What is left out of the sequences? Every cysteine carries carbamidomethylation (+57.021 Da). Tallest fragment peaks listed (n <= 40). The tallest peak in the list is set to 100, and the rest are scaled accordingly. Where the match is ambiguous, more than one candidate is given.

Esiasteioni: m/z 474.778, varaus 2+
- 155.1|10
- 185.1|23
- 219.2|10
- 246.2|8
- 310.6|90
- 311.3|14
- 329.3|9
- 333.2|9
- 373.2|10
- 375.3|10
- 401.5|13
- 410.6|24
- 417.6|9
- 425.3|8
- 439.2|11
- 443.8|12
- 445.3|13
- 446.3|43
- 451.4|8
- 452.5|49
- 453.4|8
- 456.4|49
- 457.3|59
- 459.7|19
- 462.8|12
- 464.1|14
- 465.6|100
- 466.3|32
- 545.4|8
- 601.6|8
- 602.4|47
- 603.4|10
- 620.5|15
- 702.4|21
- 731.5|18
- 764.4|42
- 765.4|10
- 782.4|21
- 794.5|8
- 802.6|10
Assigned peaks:
m/z 185.1: y1
m/z 310.6: y5^2
m/z 329.3: b4
m/z 333.2: y2-H2O
m/z 375.3: y6^2
m/z 446.3: y3-H2O or y8^2
m/z 464.1: y3
m/z 465.6: p-H2O^2
m/z 545.4: y4-H2O
m/z 620.5: y5
m/z 731.5: y6-H2O
m/z 764.4: b8
m/z 765.4: b8 isotope
Candidate sequences: {"GAAEGVIR(+10.01)R(+10.01)": "99%"}
Modifications: a heavy SILAC label on R8 and a heavy SILAC label on R9; Molecular formula: C26[13C]12H69N7[15N]8O12; Calculated mass: 947.5416 Da; Explained intensity: 44%; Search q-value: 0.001; From protein: site-specific DNA-methyltransferase (adenine-specific) (hsdM, A0A0H3K971); Residues the ladder does not order: G1-A3, G5-V6, I7-R8

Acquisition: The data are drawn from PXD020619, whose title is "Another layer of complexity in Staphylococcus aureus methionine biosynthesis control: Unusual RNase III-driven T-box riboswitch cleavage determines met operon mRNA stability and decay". Source organism: Staphylococcus aureus subsp. aureus str. Newman. Protein digestion was performed with trypsin. Fragmentation was carried out by CID. Fragment masses are of low resolution, good to about 0.5 m/z.